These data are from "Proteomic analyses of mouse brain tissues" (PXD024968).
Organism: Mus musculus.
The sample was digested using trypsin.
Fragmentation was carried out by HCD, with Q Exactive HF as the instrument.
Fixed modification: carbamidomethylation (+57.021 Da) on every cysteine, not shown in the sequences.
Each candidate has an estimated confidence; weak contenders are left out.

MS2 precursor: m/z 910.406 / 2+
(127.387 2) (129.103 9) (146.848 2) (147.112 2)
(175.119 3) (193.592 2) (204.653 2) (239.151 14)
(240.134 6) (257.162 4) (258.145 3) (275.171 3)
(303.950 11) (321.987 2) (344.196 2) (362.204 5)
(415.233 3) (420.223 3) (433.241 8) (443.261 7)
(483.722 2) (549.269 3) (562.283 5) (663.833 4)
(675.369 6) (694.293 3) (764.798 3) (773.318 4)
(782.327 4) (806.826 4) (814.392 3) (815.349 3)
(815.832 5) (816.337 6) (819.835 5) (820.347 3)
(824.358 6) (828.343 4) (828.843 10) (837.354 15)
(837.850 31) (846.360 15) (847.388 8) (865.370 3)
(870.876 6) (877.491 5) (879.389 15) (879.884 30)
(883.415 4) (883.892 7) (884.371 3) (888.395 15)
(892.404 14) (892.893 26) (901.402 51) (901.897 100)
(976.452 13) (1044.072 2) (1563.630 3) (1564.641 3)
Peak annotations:
y_1 +K	147.112
y_2 +Q	275.171
y_3 +S	362.204
y_4 +A	433.241
y_5 +E	562.283
y_6 +L	675.369
y_13	1563.630
y_13^2	782.327
b_2 +QK	257.162
b_3 +Y	420.223
b_4 +E	549.269
b_11^2	694.293
b_13^2 +AS	773.318
b_14^2 +Q	837.354
y_1-H2O	129.103
y_2-NH3	258.145
y_3-H2O	344.196
y_4-H2O	415.233
y_14-NH3^2	837.850
b_2-H2O	239.151
b_2-NH3	240.134
b_13-NH3^2	764.798
b_14-H2O^2	828.343
b_14-NH3^2	828.843
prec-H2O^2	901.402
prec-NH3^2	901.897
y_13 isotope	1564.641
Top candidate: QKYEETQAELEASQK + a calcium ion in place of two protons (+37.947 Da) (site open) 90%
Observed mass: 1818.797 Da